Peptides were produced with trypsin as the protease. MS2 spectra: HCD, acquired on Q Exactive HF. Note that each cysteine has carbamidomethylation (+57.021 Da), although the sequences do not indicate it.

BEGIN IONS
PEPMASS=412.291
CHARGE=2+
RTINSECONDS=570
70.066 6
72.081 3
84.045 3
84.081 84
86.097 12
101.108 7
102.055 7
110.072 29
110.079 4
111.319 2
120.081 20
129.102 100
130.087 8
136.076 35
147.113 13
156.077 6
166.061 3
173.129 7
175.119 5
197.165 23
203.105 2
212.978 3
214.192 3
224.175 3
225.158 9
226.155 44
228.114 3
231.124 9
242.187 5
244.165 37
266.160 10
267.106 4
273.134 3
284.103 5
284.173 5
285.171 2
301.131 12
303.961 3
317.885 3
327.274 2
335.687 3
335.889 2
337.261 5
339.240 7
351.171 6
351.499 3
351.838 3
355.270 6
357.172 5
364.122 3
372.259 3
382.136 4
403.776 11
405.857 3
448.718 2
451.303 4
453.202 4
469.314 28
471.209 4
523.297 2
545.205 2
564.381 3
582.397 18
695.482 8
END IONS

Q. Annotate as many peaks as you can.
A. 70.07 immonium P | 84.08 immonium K-NH3 | 86.10 immonium L/I | 101.11 a1 | 129.10 y1-H2O | 130.09 y1-NH3 | 147.11 y1 | 214.19 a2 | 224.18 b2-H2O | 225.16 b2-NH3 | 226.16 y2-H2O | 242.19 b2 | 244.17 y2 | 327.27 a3 | 337.26 b3-H2O | 339.24 b6^2 | 355.27 b3 | 372.26 y3 | 403.78 precursor-NH3^2 | 451.30 y4-H2O | 469.31 y4 | 582.40 y5 | 695.48 y6

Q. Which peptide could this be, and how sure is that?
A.
1) KIIPKPK, firm

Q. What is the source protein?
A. Titin (Ttn, A2ASS6), residues 10436 to 10442.

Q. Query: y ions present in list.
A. y1, y2, y3, y4, y5 and y6.

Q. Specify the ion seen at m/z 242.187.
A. m/z 242.187 is identified as b2, representing the first 2 residues (KI), charge 1+.

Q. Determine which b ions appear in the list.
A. b2, b3 and b6.